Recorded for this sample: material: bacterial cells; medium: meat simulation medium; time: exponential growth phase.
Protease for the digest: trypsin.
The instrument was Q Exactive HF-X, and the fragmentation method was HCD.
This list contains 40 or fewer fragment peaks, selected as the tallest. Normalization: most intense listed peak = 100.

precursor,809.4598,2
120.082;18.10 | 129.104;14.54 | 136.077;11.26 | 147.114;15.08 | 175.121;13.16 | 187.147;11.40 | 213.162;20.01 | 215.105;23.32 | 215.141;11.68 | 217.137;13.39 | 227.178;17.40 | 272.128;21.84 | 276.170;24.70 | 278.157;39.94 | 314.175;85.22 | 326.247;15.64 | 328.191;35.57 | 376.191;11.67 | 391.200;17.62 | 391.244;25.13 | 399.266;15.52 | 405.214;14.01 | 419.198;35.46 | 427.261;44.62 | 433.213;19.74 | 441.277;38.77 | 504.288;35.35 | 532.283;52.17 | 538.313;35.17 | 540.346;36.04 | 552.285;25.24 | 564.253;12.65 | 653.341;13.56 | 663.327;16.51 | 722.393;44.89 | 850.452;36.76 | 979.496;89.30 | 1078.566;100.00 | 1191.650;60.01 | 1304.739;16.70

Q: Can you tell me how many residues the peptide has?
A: It has 14 residues.

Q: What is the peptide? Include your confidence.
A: VDVLLVEQGLFETR
Probability correct: 99%
Next best: none found

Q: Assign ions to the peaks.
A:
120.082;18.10 F immonium | 129.104;14.54 ? | 136.077;11.26 ? | 147.114;15.08 ? | 175.121;13.16 y1 | 187.147;11.40 ? | 213.162;20.01 int. VL | 215.105;23.32 b2 | 215.141;11.68 ? | 217.137;13.39 ? | 227.178;17.40 int. LL | 272.128;21.84 ? | 276.170;24.70 y2 | 278.157;39.94 ? | 314.175;85.22 b3 | 326.247;15.64 int. VLL | 328.191;35.57 int. DVL | 376.191;11.67 ? | 391.200;17.62 ? | 391.244;25.13 ? | 399.266;15.52 a4 | 405.214;14.01 y3 | 419.198;35.46 ? | 427.261;44.62 b4 | 433.213;19.74 ? | 441.277;38.77 int. DVLL | 504.288;35.35 ? | 532.283;52.17 ? | 538.313;35.17 ? | 540.346;36.04 b5 | 552.285;25.24 y4 | 564.253;12.65 ? | 653.341;13.56 ? | 663.327;16.51 ? | 722.393;44.89 y6 | 850.452;36.76 y7 | 979.496;89.30 y8 | 1078.566;100.00 y9 | 1191.650;60.01 y10 | 1304.739;16.70 y11

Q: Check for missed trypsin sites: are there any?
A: None were missed.

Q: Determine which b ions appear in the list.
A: b2, b3, b4 and b5.

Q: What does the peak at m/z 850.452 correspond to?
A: The peak at m/z 850.452 is assigned to y7, which represents the last 7 residues (QGLFETR), charge 1+.